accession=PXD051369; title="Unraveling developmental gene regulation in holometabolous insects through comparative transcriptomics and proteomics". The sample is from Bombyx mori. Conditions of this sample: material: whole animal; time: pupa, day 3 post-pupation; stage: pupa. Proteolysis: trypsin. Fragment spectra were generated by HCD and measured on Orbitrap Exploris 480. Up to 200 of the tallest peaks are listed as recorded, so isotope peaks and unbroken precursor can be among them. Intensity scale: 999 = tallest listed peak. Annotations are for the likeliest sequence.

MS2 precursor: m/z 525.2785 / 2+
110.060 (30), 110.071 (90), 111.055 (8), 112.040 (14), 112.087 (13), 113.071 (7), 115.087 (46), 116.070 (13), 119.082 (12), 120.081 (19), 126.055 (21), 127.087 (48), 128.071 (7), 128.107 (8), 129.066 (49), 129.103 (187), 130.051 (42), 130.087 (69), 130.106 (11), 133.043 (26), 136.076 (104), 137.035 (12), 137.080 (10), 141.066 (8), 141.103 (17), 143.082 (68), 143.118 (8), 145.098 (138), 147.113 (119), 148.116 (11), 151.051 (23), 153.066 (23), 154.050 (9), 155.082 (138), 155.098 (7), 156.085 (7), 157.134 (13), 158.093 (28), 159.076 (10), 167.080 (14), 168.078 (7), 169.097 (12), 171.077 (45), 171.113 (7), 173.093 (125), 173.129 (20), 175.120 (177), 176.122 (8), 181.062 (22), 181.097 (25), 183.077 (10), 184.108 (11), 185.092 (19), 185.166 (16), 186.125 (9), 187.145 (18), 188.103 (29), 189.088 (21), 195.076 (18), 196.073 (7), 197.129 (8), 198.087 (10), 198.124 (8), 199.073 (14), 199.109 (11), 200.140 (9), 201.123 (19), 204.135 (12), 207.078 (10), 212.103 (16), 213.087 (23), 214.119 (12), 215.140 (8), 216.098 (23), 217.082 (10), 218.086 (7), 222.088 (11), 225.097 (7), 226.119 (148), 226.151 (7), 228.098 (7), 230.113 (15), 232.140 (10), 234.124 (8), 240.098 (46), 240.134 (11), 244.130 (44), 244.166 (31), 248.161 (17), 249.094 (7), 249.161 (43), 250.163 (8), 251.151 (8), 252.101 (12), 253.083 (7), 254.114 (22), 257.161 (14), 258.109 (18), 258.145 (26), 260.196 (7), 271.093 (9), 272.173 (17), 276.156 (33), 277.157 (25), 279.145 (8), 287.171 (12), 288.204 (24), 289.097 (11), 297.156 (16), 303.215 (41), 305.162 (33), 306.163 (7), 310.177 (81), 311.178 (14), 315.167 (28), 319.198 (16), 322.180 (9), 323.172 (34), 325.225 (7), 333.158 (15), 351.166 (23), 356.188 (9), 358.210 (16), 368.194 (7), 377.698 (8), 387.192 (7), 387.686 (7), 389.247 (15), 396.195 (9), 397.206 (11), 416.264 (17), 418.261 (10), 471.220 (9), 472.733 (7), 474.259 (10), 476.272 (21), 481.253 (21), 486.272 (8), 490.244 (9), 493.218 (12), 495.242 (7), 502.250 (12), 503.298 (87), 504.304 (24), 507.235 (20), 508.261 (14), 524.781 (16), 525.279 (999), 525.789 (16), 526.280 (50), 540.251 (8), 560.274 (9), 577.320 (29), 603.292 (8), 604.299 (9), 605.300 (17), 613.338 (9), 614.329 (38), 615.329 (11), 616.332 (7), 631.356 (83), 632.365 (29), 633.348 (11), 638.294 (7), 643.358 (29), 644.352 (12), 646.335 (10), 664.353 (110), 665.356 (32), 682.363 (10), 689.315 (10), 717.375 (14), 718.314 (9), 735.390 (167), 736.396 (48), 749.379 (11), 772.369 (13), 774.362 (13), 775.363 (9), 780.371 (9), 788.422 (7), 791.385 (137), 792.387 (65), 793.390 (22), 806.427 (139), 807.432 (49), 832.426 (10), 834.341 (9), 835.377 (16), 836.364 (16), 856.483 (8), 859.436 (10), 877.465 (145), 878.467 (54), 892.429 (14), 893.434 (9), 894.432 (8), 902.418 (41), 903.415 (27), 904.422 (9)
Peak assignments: 147.113 y1 | 276.156 y2 | 476.272 y4 | 577.320 y5 | 664.353 y6 | 735.390 y7 | 806.427 y8 | 877.465 y9 | 173.093 b2 | 244.130 b3 | 315.167 b4 | 129.103 y1-H2O | 130.087 y1-NH3 | 258.145 y2-H2O | 717.375 y7-H2O | 788.422 y8-H2O | 155.082 b2-H2O | 226.119 b3-H2O | 297.156 b4-H2O | 145.098 a2 | 287.171 a4 | 525.279 parent 2+ | 212.103 internal AAS-H2O | 214.119 internal AAA | 230.113 internal AAS | 130.106 y1-H2O 13C | 148.116 y1 13C | 156.085 b2-H2O 13C | 665.356 y6 13C | 736.396 y7 13C | 807.432 y8 13C | 878.467 y9 13C
Sequence: ATAAASTSLEK
Confidence: 0.99
Modified residues: none; Formula: C43H76N12O18; Theoretical neutral mass: 1048.5401 Da; Matched intensity: 47%; Bond coverage: 8 of 10; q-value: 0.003; Protein match: Actin, muscle-type A1 (P07836); Residues: 229-239; Species: Bombyx mori; Neutral mass: 1048.542 Da; Peptide ends: one end was not made by the enzyme; Residues the ladder does not order: A1-T2, S8-L9